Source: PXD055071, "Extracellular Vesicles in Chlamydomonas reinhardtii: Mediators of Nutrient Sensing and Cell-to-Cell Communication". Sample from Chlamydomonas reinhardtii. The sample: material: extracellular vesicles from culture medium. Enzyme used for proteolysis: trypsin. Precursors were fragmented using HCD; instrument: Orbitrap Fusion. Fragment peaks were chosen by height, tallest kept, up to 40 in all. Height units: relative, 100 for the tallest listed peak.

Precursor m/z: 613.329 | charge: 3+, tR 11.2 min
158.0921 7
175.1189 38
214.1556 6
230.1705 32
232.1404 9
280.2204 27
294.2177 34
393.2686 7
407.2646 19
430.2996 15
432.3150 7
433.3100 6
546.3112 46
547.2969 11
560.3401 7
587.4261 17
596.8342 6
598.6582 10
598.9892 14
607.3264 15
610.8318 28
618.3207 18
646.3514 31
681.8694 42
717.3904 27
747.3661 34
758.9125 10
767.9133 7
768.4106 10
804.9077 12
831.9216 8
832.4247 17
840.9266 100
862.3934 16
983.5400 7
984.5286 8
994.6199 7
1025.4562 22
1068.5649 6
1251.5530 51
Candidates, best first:
1. (tmt)-K(tmt)PEYDEAAATER (confidence 0.99)
Bonds covered: 10 of 11
Protein's organism: Chlamydomonas reinhardtii
Stretches of unproven order: P2-E3
Fragment ions:
175.12	y1
618.32	y6
747.37	y7
862.39	y8
1025.46	y9
1251.55	y11
587.43	b1
294.22	b1++
407.26	b3++
546.31	b5++
610.83	b6++
646.35	b7++
681.87	b8++
717.39	b9++
767.91	b10++
832.42	b11++
158.09	y1-NH3
758.91	b10-H2O++
607.33	precursor-H2O+++
230.17	intact tag
768.41	b10++ 13C